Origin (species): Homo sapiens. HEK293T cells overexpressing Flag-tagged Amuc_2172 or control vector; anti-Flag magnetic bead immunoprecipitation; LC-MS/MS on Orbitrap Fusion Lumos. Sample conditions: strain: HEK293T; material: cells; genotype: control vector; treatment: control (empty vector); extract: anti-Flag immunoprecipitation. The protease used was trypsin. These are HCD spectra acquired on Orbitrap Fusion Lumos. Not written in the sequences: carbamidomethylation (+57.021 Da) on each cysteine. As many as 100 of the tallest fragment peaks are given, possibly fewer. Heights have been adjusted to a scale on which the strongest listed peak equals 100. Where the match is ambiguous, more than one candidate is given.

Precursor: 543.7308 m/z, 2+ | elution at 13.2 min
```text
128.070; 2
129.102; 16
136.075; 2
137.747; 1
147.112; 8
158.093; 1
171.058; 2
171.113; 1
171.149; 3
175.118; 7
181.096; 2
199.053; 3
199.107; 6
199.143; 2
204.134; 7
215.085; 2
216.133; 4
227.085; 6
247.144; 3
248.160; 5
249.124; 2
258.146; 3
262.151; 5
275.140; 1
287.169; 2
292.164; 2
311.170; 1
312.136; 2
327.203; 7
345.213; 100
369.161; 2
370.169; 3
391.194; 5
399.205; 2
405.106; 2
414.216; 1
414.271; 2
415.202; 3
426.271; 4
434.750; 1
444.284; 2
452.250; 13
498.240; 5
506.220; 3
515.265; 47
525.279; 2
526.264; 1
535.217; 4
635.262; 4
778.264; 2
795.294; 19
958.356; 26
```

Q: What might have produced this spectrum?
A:
* KYCEDESR (confidence 99%)

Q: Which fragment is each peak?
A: 136.075 -> imm(Y) | 158.093 -> y1-NH3 | 175.118 -> y1 | 262.151 -> y2 | 275.140 -> b2-NH3 | 292.164 -> b2 | 391.194 -> y3 | 405.106 -> internal-CED | 506.220 -> y4 | 535.217 -> precursor-NH3++ | 635.262 -> y5 | 778.264 -> y6-NH3 | 795.294 -> y6 | 958.356 -> y7

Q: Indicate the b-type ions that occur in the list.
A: b2.

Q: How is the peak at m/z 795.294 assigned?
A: The peak at m/z 795.294 is y6: the last 6 residues (CEDESR), charge 1+.

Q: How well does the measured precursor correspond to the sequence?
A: Theoretical m/z = 543.7297, thus error = +2.1 ppm.